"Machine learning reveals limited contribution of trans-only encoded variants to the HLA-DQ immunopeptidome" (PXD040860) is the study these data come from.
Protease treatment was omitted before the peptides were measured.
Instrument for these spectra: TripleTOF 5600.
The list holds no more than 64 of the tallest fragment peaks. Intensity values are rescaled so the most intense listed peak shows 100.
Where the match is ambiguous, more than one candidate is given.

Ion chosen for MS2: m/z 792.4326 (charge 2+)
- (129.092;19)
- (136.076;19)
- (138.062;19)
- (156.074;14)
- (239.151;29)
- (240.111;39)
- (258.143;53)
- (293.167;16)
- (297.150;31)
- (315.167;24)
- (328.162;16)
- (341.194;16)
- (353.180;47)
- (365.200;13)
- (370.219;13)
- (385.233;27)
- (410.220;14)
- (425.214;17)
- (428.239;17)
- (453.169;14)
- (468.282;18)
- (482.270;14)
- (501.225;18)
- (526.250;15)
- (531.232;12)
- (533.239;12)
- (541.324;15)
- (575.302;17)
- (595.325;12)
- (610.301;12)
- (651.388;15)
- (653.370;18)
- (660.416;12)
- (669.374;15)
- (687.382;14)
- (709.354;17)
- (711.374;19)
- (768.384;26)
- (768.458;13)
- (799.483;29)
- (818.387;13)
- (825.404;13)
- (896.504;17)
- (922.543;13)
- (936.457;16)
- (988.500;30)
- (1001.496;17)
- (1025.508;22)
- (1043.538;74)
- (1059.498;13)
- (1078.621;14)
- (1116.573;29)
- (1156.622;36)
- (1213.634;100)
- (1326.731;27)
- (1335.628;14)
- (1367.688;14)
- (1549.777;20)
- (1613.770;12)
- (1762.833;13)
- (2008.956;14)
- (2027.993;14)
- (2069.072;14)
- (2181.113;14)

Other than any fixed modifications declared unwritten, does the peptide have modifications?
The answer is no.

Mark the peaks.
156.074 is y1+ +H, 711.374 is y6+, 768.384 is y7+ +G, 1043.538 is y9+ +FQ, 1156.622 is y10+ +L, 1213.634 is y11+ +G, 1326.731 is y12+ +L, 258.143 is b3+ +SGL, 428.239 is b5+ +LG, 541.324 is b6+ +L, 1001.496 is b10+, 138.062 is y1-H2O+, 1025.508 is y9-H2O+, 297.150 is int(NSL-H2O), 315.167 is int(NSL)

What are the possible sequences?
SGLLGLFQGQNSLLH (confidence 99%)